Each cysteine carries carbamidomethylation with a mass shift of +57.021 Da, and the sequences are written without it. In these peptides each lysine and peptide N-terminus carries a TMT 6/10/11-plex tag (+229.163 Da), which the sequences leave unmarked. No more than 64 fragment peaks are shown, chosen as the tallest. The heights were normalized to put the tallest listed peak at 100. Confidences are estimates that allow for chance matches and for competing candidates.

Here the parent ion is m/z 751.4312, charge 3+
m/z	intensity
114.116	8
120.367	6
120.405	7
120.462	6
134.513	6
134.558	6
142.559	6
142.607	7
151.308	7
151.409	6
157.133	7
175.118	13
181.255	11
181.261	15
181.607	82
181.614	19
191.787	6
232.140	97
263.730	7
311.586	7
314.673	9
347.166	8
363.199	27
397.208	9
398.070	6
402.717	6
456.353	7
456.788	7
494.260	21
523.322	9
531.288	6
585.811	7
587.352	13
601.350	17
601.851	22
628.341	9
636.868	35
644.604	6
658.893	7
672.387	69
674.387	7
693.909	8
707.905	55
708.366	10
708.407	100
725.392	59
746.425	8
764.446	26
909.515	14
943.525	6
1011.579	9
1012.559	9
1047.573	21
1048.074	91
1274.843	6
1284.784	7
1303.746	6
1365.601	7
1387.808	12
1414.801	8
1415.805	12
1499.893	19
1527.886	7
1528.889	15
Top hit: GFTRPTAIQAAAIPPALDGR
Confidence: 0.99
Monoisotopic mass: 2251.2640 Da; Precursor mass error: +3.5 ppm; Matched intensity: 49%; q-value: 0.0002; Species: Escherichia coli
Labelled peaks:
175.118: y1
232.140: y2
314.673: y6^2
347.166: y3
363.199: y7^2
397.208: int. PALD
494.260: int. PPALD
531.288: y5
601.350: b9^2
601.851: b9^2 isotope
628.341: y6
636.868: b10^2
672.387: b11^2
674.387: b4-17
707.905: b12^2
708.366: y7-17
725.392: y7
764.446: b13^2
909.515: y9
943.525: b7-17
1414.801: b12
1415.805: b12 isotope
1499.893: a13
1527.886: b13

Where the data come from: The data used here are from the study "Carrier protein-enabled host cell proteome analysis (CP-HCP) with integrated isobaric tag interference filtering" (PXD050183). The sample derives from Escherichia coli. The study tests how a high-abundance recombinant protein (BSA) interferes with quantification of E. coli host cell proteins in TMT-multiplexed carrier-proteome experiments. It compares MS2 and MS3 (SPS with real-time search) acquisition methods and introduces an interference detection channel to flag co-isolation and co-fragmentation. The sample: strain: DH5-alpha; material: cell lysate digest; medium: LB broth. Protease for the digest: trypsin. These are HCD spectra acquired on Orbitrap Fusion.